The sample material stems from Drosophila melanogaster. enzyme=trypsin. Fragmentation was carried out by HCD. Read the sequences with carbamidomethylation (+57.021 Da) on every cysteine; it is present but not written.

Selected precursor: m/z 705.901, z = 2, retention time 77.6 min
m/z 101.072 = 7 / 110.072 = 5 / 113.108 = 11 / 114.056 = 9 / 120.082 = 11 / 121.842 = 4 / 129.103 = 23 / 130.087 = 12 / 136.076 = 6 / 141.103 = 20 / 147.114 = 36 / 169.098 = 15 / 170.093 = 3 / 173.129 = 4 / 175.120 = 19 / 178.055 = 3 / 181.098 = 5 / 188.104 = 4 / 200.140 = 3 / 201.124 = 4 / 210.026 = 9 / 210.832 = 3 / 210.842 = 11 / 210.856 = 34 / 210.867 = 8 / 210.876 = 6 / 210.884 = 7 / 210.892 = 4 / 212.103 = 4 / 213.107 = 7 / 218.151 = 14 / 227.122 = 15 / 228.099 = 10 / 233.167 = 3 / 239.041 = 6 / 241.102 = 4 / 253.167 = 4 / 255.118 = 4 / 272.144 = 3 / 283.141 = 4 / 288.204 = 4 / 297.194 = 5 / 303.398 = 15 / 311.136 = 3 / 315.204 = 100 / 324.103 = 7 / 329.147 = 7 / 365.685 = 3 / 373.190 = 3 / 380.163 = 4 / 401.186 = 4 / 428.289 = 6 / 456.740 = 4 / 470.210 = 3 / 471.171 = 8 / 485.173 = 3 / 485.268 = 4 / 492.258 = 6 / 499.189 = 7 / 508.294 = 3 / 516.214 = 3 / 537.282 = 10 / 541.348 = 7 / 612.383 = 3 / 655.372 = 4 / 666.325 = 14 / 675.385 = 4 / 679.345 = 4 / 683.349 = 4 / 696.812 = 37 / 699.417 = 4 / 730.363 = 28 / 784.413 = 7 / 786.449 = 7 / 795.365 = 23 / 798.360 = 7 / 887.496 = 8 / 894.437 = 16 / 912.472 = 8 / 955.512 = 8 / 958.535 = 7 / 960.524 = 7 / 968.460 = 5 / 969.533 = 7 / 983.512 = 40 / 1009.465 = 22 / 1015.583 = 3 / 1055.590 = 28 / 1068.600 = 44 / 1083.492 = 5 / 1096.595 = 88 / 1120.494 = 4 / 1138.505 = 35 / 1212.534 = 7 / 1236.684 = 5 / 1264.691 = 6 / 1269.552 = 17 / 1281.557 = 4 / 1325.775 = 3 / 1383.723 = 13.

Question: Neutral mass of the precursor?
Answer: The expression (m/z − 1.00728) × 2 evaluates to 1409.787 Da.

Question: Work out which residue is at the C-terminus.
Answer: That is lysine (K).

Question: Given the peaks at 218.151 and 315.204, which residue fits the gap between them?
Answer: The peaks are 97.053 apart, matching proline (P) with residue mass 97.053.

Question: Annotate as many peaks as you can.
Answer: 147.114 y1 +K | 218.151 y2 +A | 315.204 y3 +P | 428.289 y4 +L | 655.372 b5 | 784.413 b6 +E | 912.472 b7 +Q | 456.740 b7++ | 983.512 b8 +A | 492.258 b8++ | 1096.595 b9 +L | 1264.691 b11 +PA | 129.103 y1-H2O | 130.087 y1-NH3 | 200.140 y2-H2O | 201.124 y2-NH3 | 297.194 y3-H2O | 253.167 b2-NH3 | 955.512 a8 | 1068.600 a9 | 1236.684 a11 | 311.136 AEQ-H2O internal | 329.147 AEQ internal | 101.072 imm(Q)

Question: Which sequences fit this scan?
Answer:
1. LRQWAEQALPAK: very high, 99%

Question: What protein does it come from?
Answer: Dynamin-like GTPase OPA1, mitochondrial (Opa1, A1Z9N0), residues 668 to 679 (shared; other genes: 1).